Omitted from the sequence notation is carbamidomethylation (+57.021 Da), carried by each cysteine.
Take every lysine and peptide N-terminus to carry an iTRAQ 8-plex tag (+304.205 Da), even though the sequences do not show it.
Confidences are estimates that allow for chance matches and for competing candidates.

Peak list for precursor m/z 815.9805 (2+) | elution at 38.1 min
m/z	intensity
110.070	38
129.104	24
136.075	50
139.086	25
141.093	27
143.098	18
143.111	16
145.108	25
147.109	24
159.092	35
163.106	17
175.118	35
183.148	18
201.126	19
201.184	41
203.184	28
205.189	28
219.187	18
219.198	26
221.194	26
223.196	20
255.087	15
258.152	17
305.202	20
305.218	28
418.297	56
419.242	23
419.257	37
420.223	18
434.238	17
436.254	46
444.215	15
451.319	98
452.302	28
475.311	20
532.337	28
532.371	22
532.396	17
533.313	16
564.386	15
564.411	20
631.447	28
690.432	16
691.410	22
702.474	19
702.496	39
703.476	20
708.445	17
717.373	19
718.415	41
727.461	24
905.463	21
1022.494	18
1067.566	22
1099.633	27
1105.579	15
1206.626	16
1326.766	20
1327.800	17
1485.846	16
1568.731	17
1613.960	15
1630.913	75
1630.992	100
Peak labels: y1 (451.32); y2 (564.41); y3 (727.46); y5 (1099.63); b1 (419.26); b2 (532.34); b3 (718.42); b5 (1067.57); a3 (690.43); imm. Y (136.08); imm. W (159.09)
Sequence: NLWWYLK
ID confidence: 0.99
Mods: only the fixed ones
Monoisotopic mass: 1629.9493 Da
Matched intensity: 23%
Cleavages seen: 6 of 6
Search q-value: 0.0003
Source protein: Ring finger protein 213 (RNF213, A0ABI7Z923)
Location: 664-670
Species: Felis catus
Precursor neutral mass: 1629.946 Da
Order taken from the database: none

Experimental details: The material is from Felis catus. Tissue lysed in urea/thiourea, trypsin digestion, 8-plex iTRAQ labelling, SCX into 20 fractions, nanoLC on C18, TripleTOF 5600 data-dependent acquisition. The sample: time: 7 days post-infection. Proteolysis: trypsin. The data come from TripleTOF 5600.